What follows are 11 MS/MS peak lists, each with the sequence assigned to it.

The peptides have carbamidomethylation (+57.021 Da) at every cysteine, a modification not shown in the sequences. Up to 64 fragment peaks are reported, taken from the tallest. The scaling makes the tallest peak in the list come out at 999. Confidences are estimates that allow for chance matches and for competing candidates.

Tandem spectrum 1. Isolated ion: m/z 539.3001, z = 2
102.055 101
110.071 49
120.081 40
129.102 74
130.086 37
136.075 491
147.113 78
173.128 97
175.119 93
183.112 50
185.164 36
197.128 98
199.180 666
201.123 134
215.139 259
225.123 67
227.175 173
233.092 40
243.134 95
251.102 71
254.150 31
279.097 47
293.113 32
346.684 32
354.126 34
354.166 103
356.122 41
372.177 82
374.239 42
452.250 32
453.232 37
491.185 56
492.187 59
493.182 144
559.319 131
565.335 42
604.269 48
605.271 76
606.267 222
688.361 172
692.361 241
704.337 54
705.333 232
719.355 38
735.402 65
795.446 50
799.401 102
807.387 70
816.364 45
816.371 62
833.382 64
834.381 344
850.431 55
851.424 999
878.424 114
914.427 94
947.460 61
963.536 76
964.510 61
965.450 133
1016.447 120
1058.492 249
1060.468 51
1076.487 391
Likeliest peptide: LIYENANLK [confident]
Fragment assignments:
102.055 101 immonium E
110.071 49 ?
120.081 40 ?
129.102 74 y1-H2O
130.086 37 y1-NH3
136.075 491 immonium Y
147.113 78 y1
173.128 97 ?
175.119 93 ?
183.112 50 ?
185.164 36 ?
197.128 98 ?
199.180 666 a2
201.123 134 ?
215.139 259 ?
225.123 67 ?
227.175 173 b2
233.092 40 ?
243.134 95 ?
251.102 71 ?
254.150 31 ?
279.097 47 ?
293.113 32 ?
346.684 32 ?
354.126 34 ?
354.166 103 ?
356.122 41 ?
372.177 82 ?
374.239 42 y3
452.250 32 ?
453.232 37 ?
491.185 56 ?
492.187 59 ?
493.182 144 ?
559.319 131 y5
565.335 42 ?
604.269 48 ?
605.271 76 ?
606.267 222 ?
688.361 172 y6
692.361 241 ?
704.337 54 ?
705.333 232 ?
719.355 38 ?
735.402 65 ?
795.446 50 ?
799.401 102 ?
807.387 70 ?
816.364 45 ?
816.371 62 ?
833.382 64 ?
834.381 344 ?
850.431 55 ?
851.424 999 y7
878.424 114 ?
914.427 94 ?
947.460 61 ?
963.536 76 ?
964.510 61 y8
965.450 133 ?
1016.447 120 ?
1058.492 249 ?
1060.468 51 ?
1076.487 391 ?

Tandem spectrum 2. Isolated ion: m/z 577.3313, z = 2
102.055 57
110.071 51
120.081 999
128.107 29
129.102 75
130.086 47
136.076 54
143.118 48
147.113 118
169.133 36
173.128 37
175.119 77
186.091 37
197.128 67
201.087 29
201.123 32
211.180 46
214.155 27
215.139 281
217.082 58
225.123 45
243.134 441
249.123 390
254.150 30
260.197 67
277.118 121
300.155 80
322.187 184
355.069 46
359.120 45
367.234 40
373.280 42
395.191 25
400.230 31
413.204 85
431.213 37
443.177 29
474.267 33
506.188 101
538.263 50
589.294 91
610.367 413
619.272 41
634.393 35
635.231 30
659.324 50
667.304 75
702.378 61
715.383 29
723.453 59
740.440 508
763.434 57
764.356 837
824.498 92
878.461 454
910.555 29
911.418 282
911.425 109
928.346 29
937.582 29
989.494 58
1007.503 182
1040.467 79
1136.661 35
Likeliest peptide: TDLTLPLPQR [probable]
Fragment assignments:
102.055 57 ?
110.071 51 ?
120.081 999 ?
128.107 29 ?
129.102 75 ?
130.086 47 ?
136.076 54 ?
143.118 48 ?
147.113 118 ?
169.133 36 ?
173.128 37 ?
175.119 77 y1
186.091 37 ?
197.128 67 ?
201.087 29 ?
201.123 32 ?
211.180 46 ?
214.155 27 ?
215.139 281 ?
217.082 58 b2
225.123 45 ?
243.134 441 ?
249.123 390 ?
254.150 30 ?
260.197 67 ?
277.118 121 ?
300.155 80 ?
322.187 184 ?
355.069 46 ?
359.120 45 ?
367.234 40 ?
373.280 42 ?
395.191 25 ?
400.230 31 y3
413.204 85 b4-H2O
431.213 37 b4
443.177 29 ?
474.267 33 ?
506.188 101 ?
538.263 50 ?
589.294 91 ?
610.367 413 y5
619.272 41 ?
634.393 35 ?
635.231 30 ?
659.324 50 ?
667.304 75 ?
702.378 61 ?
715.383 29 ?
723.453 59 y6
740.440 508 ?
763.434 57 ?
764.356 837 ?
824.498 92 y7
878.461 454 ?
910.555 29 ?
911.418 282 ?
911.425 109 ?
928.346 29 ?
937.582 29 y8
989.494 58 ?
1007.503 182 ?
1040.467 79 ?
1136.661 35 ?

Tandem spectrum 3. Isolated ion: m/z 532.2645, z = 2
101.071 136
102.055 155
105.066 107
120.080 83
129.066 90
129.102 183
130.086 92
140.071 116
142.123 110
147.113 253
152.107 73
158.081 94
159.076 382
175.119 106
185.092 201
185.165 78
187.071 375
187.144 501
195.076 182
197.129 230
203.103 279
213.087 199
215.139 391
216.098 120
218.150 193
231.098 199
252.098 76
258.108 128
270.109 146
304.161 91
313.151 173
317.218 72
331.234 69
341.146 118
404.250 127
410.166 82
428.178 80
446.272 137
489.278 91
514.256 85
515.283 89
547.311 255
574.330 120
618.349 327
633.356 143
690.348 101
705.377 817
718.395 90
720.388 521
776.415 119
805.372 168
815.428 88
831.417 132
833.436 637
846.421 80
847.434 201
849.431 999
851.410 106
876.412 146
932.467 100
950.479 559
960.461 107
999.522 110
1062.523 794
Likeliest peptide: ETGASASEIAK [confident]
Fragment assignments:
101.071 136 ?
102.055 155 a1
105.066 107 ?
120.080 83 ?
129.066 90 ?
129.102 183 y1-H2O
130.086 92 y1-NH3
140.071 116 ?
142.123 110 ?
147.113 253 y1
152.107 73 ?
158.081 94 ?
159.076 382 ?
175.119 106 ?
185.092 201 ?
185.165 78 ?
187.071 375 ?
187.144 501 ?
195.076 182 ?
197.129 230 ?
203.103 279 a2
213.087 199 b2-H2O
215.139 391 ?
216.098 120 GAS internal
218.150 193 y2
231.098 199 b2
252.098 76 ?
258.108 128 ?
270.109 146 b3-H2O
304.161 91 ?
313.151 173 ?
317.218 72 ?
331.234 69 y3
341.146 118 b4-H2O
404.250 127 ?
410.166 82 ?
428.178 80 b5-H2O
446.272 137 ?
489.278 91 ?
514.256 85 ?
515.283 89 ?
547.311 255 y5
574.330 120 ?
618.349 327 y6
633.356 143 ?
690.348 101 ?
705.377 817 y7
718.395 90 ?
720.388 521 ?
776.415 119 y8
805.372 168 ?
815.428 88 y9-H2O
831.417 132 ?
833.436 637 y9
846.421 80 ?
847.434 201 ?
849.431 999 ?
851.410 106 ?
876.412 146 ?
932.467 100 ?
950.479 559 ?
960.461 107 ?
999.522 110 ?
1062.523 794 ?

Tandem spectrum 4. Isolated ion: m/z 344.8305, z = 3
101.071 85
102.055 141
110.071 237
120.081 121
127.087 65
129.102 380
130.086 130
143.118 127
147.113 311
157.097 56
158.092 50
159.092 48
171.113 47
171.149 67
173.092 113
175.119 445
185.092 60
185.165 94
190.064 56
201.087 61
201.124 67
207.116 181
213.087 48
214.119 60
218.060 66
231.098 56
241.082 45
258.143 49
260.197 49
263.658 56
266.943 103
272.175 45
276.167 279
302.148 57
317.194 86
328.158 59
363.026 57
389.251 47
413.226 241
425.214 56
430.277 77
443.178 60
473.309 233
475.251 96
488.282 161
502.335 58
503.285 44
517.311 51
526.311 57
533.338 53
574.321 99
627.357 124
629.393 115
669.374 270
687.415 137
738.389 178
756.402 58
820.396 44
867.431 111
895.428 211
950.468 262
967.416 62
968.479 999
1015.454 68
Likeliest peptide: M[Oxidation]EETLHTR [confident]
Fragment assignments:
101.071 85 ?
102.055 141 immonium E
110.071 237 immonium H
120.081 121 ?
127.087 65 ?
129.102 380 ?
130.086 130 ?
143.118 127 ?
147.113 311 ?
157.097 56 ?
158.092 50 y1-NH3
159.092 48 ?
171.113 47 ?
171.149 67 ?
173.092 113 ?
175.119 445 y1
185.092 60 ?
185.165 94 ?
190.064 56 ?
201.087 61 ?
201.124 67 ?
207.116 181 y3^2
213.087 48 b2-CH4SO
214.119 60 ?
218.060 66 ?
231.098 56 ?
241.082 45 ?
258.143 49 ?
260.197 49 ?
263.658 56 y4^2
266.943 103 ?
272.175 45 ?
276.167 279 y2
302.148 57 ?
317.194 86 ?
328.158 59 ?
363.026 57 ?
389.251 47 ?
413.226 241 y3
425.214 56 ?
430.277 77 ?
443.178 60 b4-CH4SO
473.309 233 ?
475.251 96 ?
488.282 161 ?
502.335 58 ?
503.285 44 ?
517.311 51 ?
526.311 57 y4
533.338 53 ?
574.321 99 ?
627.357 124 y5
629.393 115 ?
669.374 270 ?
687.415 137 ?
738.389 178 y6-H2O
756.402 58 y6
820.396 44 ?
867.431 111 y7-H2O
895.428 211 ?
950.468 262 ?
967.416 62 ?
968.479 999 ?
1015.454 68 ?

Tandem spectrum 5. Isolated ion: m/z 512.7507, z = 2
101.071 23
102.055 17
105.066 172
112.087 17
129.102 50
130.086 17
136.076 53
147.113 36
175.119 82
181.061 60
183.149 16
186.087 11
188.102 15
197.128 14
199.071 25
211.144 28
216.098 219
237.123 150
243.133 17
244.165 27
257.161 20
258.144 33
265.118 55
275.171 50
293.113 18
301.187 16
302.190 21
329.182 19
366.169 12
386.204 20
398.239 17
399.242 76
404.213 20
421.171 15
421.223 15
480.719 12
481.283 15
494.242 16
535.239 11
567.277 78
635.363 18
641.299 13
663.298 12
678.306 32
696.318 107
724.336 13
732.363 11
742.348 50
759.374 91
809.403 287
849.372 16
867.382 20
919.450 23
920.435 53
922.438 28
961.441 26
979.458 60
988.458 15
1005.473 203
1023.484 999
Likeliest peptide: SQLEYEQK [confident]
Fragment assignments:
101.071 23 immonium Q
102.055 17 immonium E
105.066 172 ?
112.087 17 ?
129.102 50 y1-H2O
130.086 17 y1-NH3
136.076 53 immonium Y
147.113 36 y1
175.119 82 ?
181.061 60 ?
183.149 16 ?
186.087 11 ?
188.102 15 a2
197.128 14 ?
199.071 25 b2-NH3
211.144 28 ?
216.098 219 b2
237.123 150 ?
243.133 17 ?
244.165 27 ?
257.161 20 y2-H2O
258.144 33 y2-NH3
265.118 55 ?
275.171 50 y2
293.113 18 ?
301.187 16 a3
302.190 21 ?
329.182 19 b3
366.169 12 ?
386.204 20 y3-H2O
398.239 17 ?
399.242 76 ?
404.213 20 y3
421.171 15 YEQ internal
421.223 15 ?
480.719 12 ?
481.283 15 ?
494.242 16 ?
535.239 11 LEYE internal
567.277 78 y4
635.363 18 ?
641.299 13 ?
663.298 12 ?
678.306 32 y5-H2O
696.318 107 y5
724.336 13 ?
732.363 11 ?
742.348 50 ?
759.374 91 ?
809.403 287 y6
849.372 16 ?
867.382 20 ?
919.450 23 y7-H2O
920.435 53 y7-NH3
922.438 28 ?
961.441 26 ?
979.458 60 ?
988.458 15 ?
1005.473 203 ?
1023.484 999 ?

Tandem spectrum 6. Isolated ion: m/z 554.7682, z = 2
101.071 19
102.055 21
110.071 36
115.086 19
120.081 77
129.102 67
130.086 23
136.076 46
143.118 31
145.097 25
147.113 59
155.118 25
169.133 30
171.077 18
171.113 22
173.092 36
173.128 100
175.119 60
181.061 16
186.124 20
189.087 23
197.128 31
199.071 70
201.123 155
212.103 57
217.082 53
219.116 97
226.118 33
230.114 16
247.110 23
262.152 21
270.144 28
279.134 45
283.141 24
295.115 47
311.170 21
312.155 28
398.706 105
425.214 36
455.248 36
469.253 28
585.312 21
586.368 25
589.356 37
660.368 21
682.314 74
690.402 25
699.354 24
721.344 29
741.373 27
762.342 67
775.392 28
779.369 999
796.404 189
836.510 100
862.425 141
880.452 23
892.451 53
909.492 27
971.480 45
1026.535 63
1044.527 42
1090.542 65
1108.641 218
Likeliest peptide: M[Oxidation]VSDSELVGR [probable]
Fragment assignments:
101.071 19 ?
102.055 21 immonium E
110.071 36 ?
115.086 19 ?
120.081 77 ?
129.102 67 ?
130.086 23 ?
136.076 46 ?
143.118 31 ?
145.097 25 ?
147.113 59 ?
155.118 25 ?
169.133 30 ?
171.077 18 ?
171.113 22 ?
173.092 36 ?
173.128 100 ?
175.119 60 y1
181.061 16 ?
186.124 20 ?
189.087 23 ?
197.128 31 ?
199.071 70 ?
201.123 155 ?
212.103 57 ?
217.082 53 ?
219.116 97 a2
226.118 33 ?
230.114 16 ?
247.110 23 b2
262.152 21 ?
270.144 28 b3-CH4SO
279.134 45 ?
283.141 24 ?
295.115 47 ?
311.170 21 ?
312.155 28 ?
398.706 105 ?
425.214 36 ?
455.248 36 ?
469.253 28 ?
585.312 21 ?
586.368 25 ?
589.356 37 ?
660.368 21 y6
682.314 74 ?
690.402 25 ?
699.354 24 ?
721.344 29 ?
741.373 27 ?
762.342 67 ?
775.392 28 y7
779.369 999 ?
796.404 189 ?
836.510 100 ?
862.425 141 y8
880.452 23 ?
892.451 53 ?
909.492 27 ?
971.480 45 ?
1026.535 63 ?
1044.527 42 ?
1090.542 65 ?
1108.641 218 ?

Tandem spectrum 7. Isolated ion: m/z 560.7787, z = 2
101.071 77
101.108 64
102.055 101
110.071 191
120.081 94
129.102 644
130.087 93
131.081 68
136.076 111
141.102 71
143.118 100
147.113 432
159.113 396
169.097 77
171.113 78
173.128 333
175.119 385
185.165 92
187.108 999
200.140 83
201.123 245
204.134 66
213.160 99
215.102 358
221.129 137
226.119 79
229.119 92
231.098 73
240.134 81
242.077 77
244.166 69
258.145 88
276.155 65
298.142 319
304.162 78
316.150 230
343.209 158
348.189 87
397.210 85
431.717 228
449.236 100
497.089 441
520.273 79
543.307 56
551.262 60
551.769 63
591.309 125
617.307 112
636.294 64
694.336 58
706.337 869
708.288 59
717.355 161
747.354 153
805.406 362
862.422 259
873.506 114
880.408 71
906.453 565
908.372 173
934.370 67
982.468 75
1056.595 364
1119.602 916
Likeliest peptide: DVTVDAATGSGK [confident]
Fragment assignments:
101.071 77 ?
101.108 64 immonium K
102.055 101 ?
110.071 191 ?
120.081 94 ?
129.102 644 y1-H2O
130.087 93 y1-NH3
131.081 68 ?
136.076 111 ?
141.102 71 ?
143.118 100 ?
147.113 432 y1
159.113 396 ?
169.097 77 ?
171.113 78 ?
173.128 333 ?
175.119 385 ?
185.165 92 ?
187.108 999 a2
200.140 83 ?
201.123 245 ?
204.134 66 y2
213.160 99 ?
215.102 358 b2
221.129 137 ?
226.119 79 ?
229.119 92 ?
231.098 73 ?
240.134 81 ?
242.077 77 ?
244.166 69 ?
258.145 88 ?
276.155 65 ?
298.142 319 b3-H2O
304.162 78 ?
316.150 230 b3
343.209 158 ?
348.189 87 y4
397.210 85 b4-H2O
431.717 228 ?
449.236 100 y5
497.089 441 ?
520.273 79 y6
543.307 56 ?
551.262 60 ?
551.769 63 prec-H2O^2
591.309 125 y7
617.307 112 ?
636.294 64 ?
694.336 58 ?
706.337 869 y8
708.288 59 ?
717.355 161 ?
747.354 153 ?
805.406 362 y9
862.422 259 ?
873.506 114 ?
880.408 71 ?
906.453 565 y10
908.372 173 ?
934.370 67 ?
982.468 75 ?
1056.595 364 ?
1119.602 916 ?

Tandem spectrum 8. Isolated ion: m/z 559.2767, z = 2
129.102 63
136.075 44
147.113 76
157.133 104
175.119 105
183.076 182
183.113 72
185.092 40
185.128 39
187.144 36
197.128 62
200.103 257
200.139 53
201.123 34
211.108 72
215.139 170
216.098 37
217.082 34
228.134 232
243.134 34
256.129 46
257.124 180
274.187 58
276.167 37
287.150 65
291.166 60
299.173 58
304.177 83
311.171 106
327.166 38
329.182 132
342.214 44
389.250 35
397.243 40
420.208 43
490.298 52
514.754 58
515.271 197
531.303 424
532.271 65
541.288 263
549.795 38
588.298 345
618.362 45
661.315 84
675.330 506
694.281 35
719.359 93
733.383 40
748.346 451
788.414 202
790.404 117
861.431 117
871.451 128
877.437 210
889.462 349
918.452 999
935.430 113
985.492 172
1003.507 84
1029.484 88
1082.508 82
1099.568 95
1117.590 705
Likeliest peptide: AQGLSEEEVR [confident]
Fragment assignments:
129.102 63 ?
136.075 44 ?
147.113 76 ?
157.133 104 ?
175.119 105 y1
183.076 182 b2-NH3
183.113 72 ?
185.092 40 ?
185.128 39 ?
187.144 36 ?
197.128 62 ?
200.103 257 b2
200.139 53 ?
201.123 34 ?
211.108 72 ?
215.139 170 ?
216.098 37 ?
217.082 34 ?
228.134 232 ?
243.134 34 ?
256.129 46 ?
257.124 180 b3
274.187 58 y2
276.167 37 ?
287.150 65 ?
291.166 60 ?
299.173 58 QGL internal
304.177 83 ?
311.171 106 ?
327.166 38 ?
329.182 132 ?
342.214 44 ?
389.250 35 ?
397.243 40 ?
420.208 43 ?
490.298 52 ?
514.754 58 y9-H2O^2
515.271 197 ?
531.303 424 ?
532.271 65 y4
541.288 263 ?
549.795 38 ?
588.298 345 ?
618.362 45 ?
661.315 84 y5
675.330 506 ?
694.281 35 ?
719.359 93 ?
733.383 40 ?
748.346 451 y6
788.414 202 ?
790.404 117 ?
861.431 117 y7
871.451 128 ?
877.437 210 ?
889.462 349 ?
918.452 999 y8
935.430 113 ?
985.492 172 ?
1003.507 84 ?
1029.484 88 y9-NH3
1082.508 82 ?
1099.568 95 ?
1117.590 705 ?

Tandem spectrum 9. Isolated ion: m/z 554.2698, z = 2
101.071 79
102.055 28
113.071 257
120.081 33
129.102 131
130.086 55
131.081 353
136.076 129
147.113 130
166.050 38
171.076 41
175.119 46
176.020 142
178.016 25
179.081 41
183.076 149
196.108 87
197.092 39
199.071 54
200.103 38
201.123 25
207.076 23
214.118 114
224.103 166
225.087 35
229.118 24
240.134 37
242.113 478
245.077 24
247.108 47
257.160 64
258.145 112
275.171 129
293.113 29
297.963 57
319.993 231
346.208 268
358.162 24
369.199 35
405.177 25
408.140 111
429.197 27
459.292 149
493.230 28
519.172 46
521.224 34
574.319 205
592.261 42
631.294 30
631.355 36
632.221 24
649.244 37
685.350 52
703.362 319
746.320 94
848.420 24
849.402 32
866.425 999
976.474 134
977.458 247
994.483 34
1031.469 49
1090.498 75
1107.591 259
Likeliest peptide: KEEDM[Oxidation]LAQK [probable]
Fragment assignments:
101.071 79 immonium Q
102.055 28 immonium E
113.071 257 ?
120.081 33 ?
129.102 131 y1-H2O
130.086 55 y1-NH3
131.081 353 ?
136.076 129 ?
147.113 130 y1
166.050 38 ?
171.076 41 ?
175.119 46 ?
176.020 142 ?
178.016 25 ?
179.081 41 ?
183.076 149 ?
196.108 87 ?
197.092 39 ?
199.071 54 ?
200.103 38 ?
201.123 25 ?
207.076 23 ?
214.118 114 ?
224.103 166 ?
225.087 35 ?
229.118 24 ?
240.134 37 b2-H2O
242.113 478 ?
245.077 24 ?
247.108 47 ?
257.160 64 y2-H2O
258.145 112 b2
275.171 129 y2
293.113 29 ?
297.963 57 ?
319.993 231 ?
346.208 268 y3
358.162 24 ?
369.199 35 ?
405.177 25 ?
408.140 111 ?
429.197 27 ?
459.292 149 y4
493.230 28 ?
519.172 46 ?
521.224 34 ?
574.319 205 ?
592.261 42 ?
631.294 30 ?
631.355 36 ?
632.221 24 b5-NH3
649.244 37 b5
685.350 52 ?
703.362 319 ?
746.320 94 ?
848.420 24 ?
849.402 32 ?
866.425 999 ?
976.474 134 ?
977.458 247 ?
994.483 34 ?
1031.469 49 ?
1090.498 75 ?
1107.591 259 ?

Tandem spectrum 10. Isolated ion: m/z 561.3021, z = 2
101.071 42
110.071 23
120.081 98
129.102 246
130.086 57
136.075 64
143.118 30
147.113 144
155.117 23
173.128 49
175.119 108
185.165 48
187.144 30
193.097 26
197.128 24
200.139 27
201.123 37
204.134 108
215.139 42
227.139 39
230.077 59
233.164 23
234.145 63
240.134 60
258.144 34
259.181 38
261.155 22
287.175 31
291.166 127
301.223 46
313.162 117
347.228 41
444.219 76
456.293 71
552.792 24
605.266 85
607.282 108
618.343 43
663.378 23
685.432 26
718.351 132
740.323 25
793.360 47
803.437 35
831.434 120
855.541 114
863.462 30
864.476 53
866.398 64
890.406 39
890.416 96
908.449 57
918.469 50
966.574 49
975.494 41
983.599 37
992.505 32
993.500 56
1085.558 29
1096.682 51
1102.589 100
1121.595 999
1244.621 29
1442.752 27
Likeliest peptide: AFRDDIISGK [confident]
Fragment assignments:
101.071 42 ?
110.071 23 ?
120.081 98 immonium F
129.102 246 y1-H2O
130.086 57 y1-NH3
136.075 64 ?
143.118 30 ?
147.113 144 y1
155.117 23 ?
173.128 49 ?
175.119 108 ?
185.165 48 ?
187.144 30 ?
193.097 26 ?
197.128 24 ?
200.139 27 ?
201.123 37 ?
204.134 108 y2
215.139 42 ?
227.139 39 ?
230.077 59 ?
233.164 23 ?
234.145 63 ?
240.134 60 ISG-H2O internal
258.144 34 ISG internal
259.181 38 ?
261.155 22 ?
287.175 31 ?
291.166 127 y3
301.223 46 ?
313.162 117 ?
347.228 41 ?
444.219 76 ?
456.293 71 ?
552.792 24 prec-NH3^2
605.266 85 b5
607.282 108 ?
618.343 43 ?
663.378 23 ?
685.432 26 ?
718.351 132 b6
740.323 25 ?
793.360 47 ?
803.437 35 a7
831.434 120 b7
855.541 114 ?
863.462 30 ?
864.476 53 ?
866.398 64 ?
890.406 39 ?
890.416 96 ?
908.449 57 ?
918.469 50 b8
966.574 49 ?
975.494 41 b9
983.599 37 ?
992.505 32 ?
993.500 56 ?
1085.558 29 ?
1096.682 51 ?
1102.589 100 ?
1121.595 999 prec
1244.621 29 ?
1442.752 27 ?

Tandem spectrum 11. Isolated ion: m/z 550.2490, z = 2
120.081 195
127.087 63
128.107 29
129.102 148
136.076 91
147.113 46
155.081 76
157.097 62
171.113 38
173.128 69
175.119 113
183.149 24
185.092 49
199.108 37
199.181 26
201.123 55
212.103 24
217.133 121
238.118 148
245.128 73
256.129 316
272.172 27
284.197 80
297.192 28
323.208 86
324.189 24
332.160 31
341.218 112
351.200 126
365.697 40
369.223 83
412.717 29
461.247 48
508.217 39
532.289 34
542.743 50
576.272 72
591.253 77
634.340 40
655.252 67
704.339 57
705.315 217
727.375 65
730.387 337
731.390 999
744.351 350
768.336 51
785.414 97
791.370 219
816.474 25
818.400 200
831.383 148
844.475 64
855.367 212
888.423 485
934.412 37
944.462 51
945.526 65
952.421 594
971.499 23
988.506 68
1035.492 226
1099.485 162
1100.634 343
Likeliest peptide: FPSLM[Oxidation]DAM[Oxidation]R [confident]
Fragment assignments:
120.081 195 immonium F
127.087 63 ?
128.107 29 ?
129.102 148 ?
136.076 91 ?
147.113 46 ?
155.081 76 ?
157.097 62 ?
171.113 38 ?
173.128 69 ?
175.119 113 y1
183.149 24 ?
185.092 49 ?
199.108 37 ?
199.181 26 ?
201.123 55 ?
212.103 24 ?
217.133 121 a2
238.118 148 ?
245.128 73 b2
256.129 316 ?
272.172 27 ?
284.197 80 ?
297.192 28 ?
323.208 86 ?
324.189 24 ?
332.160 31 b3
341.218 112 ?
351.200 126 ?
365.697 40 ?
369.223 83 ?
412.717 29 ?
461.247 48 ?
508.217 39 y4
532.289 34 ?
542.743 50 ?
576.272 72 ?
591.253 77 y5-CH4SO
634.340 40 ?
655.252 67 y5
704.339 57 y6-CH4SO
705.315 217 ?
727.375 65 ?
730.387 337 ?
731.390 999 ?
744.351 350 ?
768.336 51 y6
785.414 97 ?
791.370 219 y7-CH4SO
816.474 25 ?
818.400 200 ?
831.383 148 ?
844.475 64 ?
855.367 212 y7
888.423 485 y8-CH4SO
934.412 37 y8-H2O
944.462 51 ?
945.526 65 ?
952.421 594 y8
971.499 23 ?
988.506 68 ?
1035.492 226 ?
1099.485 162 prec
1100.634 343 ?

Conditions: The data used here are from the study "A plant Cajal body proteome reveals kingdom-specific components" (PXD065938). The analysed material came from Nicotiana benthamiana. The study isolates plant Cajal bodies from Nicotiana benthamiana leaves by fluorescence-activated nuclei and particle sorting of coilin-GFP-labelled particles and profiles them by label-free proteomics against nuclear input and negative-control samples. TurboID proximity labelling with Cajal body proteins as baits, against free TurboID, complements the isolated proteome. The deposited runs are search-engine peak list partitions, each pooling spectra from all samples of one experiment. Formaldehyde-fixed leaves; FANS then FAPS of CoilinA-GFP particles, ultracentrifugation; or TurboID biotin labelling with streptavidin enrichment. SDS-PAGE in-gel digestion, C18 StageTips; nanoLC-MS/MS on Exploris 480 (top20 HCD) or Q Exactive HF (top7). The digestion used trypsin. Fragments with a clear isotope pattern were recalculated as singly charged ions.